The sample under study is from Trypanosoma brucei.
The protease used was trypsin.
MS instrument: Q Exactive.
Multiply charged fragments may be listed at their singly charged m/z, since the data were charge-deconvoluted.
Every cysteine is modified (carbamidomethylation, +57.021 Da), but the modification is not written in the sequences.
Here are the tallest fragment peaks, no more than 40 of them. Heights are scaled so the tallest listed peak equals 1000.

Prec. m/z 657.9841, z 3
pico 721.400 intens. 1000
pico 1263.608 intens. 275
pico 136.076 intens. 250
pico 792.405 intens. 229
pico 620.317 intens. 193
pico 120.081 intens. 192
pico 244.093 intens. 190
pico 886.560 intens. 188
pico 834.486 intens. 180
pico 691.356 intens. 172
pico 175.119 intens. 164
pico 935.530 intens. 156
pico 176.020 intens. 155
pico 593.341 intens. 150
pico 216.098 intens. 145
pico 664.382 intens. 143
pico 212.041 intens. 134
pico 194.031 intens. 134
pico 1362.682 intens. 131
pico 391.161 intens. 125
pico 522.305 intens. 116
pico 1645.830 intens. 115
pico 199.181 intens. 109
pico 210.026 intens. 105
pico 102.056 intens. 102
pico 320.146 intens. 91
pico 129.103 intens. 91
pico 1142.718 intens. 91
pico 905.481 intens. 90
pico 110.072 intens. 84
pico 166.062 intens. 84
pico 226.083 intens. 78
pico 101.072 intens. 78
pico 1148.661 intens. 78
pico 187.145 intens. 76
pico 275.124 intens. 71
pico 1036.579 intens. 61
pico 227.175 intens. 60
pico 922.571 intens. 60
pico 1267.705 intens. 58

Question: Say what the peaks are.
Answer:
y(1)+ +R	175.12
y(4)+ +FLS	522.31
y(5)+ +A	593.34
y(6)+ +A	664.38
y(7)+ +G	721.40
y(8)+ +I	834.49
y(9)+ +T	935.53
y(10)+ +T	1036.58
b(2)+ +NE	244.09
b(3)+ +F	391.16
b(2)-H2O+	226.08
a(2)+	216.10
Q immonium	101.07
E immonium	102.06
F immonium	120.08

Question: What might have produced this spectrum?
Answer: NEFSSNQETTIGAAFLSR
ID confidence: 0.99

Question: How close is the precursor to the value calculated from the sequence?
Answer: Theory gives m/z 657.9851; the error is then -1.5 ppm.

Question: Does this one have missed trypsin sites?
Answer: None were missed.